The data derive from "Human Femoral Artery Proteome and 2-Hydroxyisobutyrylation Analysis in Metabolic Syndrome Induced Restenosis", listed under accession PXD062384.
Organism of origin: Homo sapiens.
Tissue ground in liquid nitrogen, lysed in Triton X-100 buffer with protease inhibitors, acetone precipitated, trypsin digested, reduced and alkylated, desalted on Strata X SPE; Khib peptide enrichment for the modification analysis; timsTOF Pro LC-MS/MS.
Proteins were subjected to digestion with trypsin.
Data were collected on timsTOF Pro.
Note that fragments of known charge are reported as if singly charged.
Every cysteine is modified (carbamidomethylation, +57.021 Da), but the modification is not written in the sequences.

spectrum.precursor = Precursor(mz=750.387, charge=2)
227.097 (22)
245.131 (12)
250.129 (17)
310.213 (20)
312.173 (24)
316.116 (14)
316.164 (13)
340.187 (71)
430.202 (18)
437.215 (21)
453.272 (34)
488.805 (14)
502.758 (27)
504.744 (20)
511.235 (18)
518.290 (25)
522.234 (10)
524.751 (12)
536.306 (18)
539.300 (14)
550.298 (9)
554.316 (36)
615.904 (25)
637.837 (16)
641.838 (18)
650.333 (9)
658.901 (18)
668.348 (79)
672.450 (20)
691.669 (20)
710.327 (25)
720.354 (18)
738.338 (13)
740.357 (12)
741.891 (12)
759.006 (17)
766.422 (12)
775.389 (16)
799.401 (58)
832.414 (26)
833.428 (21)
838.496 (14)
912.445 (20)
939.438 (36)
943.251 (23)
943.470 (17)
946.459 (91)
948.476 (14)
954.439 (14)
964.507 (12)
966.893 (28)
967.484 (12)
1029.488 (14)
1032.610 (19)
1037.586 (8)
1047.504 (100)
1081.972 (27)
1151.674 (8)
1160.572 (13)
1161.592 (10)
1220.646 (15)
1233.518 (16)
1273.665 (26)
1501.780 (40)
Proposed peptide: [+26.0157]-EALLTFMEQVHR (confidence 0.90)
Matched intensity: 43%
Backbone bonds with an ion: 8 of 11
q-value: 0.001
Organism: Homo sapiens
Ion assignments:
y2	312.173
b3	340.187
b4	453.272
b5-H2O	536.306
y4	539.300
b5	554.316
y5-H2O	650.333
y5	668.348
y6	799.401
b7	832.414
b8-H2O	943.470
y7	946.459
y8-H2O	1029.488
y8	1047.504
y9	1160.572
y10	1273.665